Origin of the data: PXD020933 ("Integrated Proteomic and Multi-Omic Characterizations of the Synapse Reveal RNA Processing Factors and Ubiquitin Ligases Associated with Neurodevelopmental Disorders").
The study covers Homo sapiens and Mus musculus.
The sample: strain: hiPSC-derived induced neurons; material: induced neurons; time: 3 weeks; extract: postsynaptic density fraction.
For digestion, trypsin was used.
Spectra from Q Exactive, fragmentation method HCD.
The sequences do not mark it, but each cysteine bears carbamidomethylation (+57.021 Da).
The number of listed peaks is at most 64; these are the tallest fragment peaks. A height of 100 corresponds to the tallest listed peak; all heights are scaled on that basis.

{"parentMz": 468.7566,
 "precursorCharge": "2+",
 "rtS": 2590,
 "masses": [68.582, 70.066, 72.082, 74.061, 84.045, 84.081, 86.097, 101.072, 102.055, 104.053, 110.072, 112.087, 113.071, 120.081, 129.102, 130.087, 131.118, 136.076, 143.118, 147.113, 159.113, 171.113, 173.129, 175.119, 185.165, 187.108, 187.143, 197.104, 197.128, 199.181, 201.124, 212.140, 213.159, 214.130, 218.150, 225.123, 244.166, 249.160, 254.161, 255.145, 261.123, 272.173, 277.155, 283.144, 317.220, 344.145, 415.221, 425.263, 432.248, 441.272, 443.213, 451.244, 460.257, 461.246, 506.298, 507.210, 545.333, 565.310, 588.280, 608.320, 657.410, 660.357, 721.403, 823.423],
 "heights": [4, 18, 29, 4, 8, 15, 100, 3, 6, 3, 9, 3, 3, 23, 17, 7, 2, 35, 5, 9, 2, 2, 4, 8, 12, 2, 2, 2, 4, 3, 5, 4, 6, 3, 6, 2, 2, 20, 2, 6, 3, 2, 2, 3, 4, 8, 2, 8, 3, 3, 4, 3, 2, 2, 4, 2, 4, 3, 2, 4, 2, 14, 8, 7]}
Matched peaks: 147.11 = y1, 218.15 = y2, 317.22 = y3, 432.25 = y4, 545.33 = y5, 660.36 = y6, 823.42 = y7, 277.16 = b2, 129.10 = y1-H2O, 130.09 = y1-NH3, 201.12 = y2-NH3, 415.22 = y4-NH3, 249.16 = a2, 143.12 = int. VA-CO, 171.11 = int. VA, 344.15 = int. DID, 443.21 = int. DIDV, 507.21 = int. YDID, 72.08 = imm V, 84.08 = imm K-NH3, 86.10 = imm L/I, 136.08 = imm Y
Assignment: LYDIDVAK (very strong)
Modifications: none
Monoisotopic mass: 935.4964 Da
Precursor error: +2.4 ppm
Share of listed intensity explained: 60%
Cleavages seen: 7 of 7
Neutral mass: 935.499 Da